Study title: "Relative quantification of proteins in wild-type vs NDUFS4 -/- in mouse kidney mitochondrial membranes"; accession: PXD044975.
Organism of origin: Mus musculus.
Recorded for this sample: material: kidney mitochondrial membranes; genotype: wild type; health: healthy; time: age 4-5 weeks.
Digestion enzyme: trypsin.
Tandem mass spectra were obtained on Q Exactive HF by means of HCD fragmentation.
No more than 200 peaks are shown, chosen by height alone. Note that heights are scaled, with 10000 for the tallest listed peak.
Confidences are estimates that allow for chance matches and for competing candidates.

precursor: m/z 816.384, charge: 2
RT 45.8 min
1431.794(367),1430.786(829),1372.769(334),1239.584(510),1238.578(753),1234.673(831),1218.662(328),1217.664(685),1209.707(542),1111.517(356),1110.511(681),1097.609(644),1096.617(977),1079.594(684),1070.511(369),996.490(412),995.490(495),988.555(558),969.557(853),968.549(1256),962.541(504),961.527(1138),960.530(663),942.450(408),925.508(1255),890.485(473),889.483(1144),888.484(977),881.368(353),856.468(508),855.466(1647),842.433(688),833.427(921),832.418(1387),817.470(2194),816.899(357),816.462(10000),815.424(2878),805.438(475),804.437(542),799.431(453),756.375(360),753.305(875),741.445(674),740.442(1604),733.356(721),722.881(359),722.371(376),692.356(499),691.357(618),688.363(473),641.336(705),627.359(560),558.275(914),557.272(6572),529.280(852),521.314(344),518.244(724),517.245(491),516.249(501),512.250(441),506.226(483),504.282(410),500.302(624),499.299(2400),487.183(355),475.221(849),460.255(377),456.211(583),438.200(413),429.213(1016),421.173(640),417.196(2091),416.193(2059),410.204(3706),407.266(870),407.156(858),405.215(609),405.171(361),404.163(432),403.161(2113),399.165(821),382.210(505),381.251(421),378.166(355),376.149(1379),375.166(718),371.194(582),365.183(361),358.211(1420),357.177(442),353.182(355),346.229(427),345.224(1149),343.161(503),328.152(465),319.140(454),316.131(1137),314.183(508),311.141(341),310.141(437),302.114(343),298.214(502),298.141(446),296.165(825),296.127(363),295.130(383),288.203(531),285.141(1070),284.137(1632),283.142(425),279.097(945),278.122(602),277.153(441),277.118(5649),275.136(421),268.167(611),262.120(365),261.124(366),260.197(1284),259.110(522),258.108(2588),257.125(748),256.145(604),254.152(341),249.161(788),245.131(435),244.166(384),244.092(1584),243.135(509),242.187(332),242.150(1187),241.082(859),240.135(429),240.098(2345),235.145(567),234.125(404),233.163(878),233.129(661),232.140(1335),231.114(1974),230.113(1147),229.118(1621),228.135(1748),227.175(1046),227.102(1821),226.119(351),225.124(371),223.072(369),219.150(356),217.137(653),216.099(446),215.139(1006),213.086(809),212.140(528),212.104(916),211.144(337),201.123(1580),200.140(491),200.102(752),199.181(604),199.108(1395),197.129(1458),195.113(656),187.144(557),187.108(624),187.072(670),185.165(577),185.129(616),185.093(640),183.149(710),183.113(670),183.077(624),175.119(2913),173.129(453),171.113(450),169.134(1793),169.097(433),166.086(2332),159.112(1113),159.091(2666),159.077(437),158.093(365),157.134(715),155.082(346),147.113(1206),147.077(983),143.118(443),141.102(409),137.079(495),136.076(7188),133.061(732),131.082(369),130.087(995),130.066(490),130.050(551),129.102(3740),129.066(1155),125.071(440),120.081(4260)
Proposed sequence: KTQPYDVYDQVEF
Posterior probability: 0.75
Not ruled out: anything else, probability 0.25
Precursor neutral mass: 1630.753 Da
Peak assignments: y1+ at 166.086, y2+ at 295.130, b3+ at 358.211, b6+ at 733.356, b7+ at 832.418, b8+ at 995.490, b9+ at 1110.511, b10+ at 1238.578, y2-H2O+ at 277.118, b2-H2O+ at 212.140, F immonium at 120.081, Y immonium at 136.076, Y immonium 13C at 137.079, y2-H2O+ 13C at 278.122, b7+ 13C at 833.427, b8+ 13C at 996.490, b9+ 13C at 1111.517, b10+ 13C at 1239.584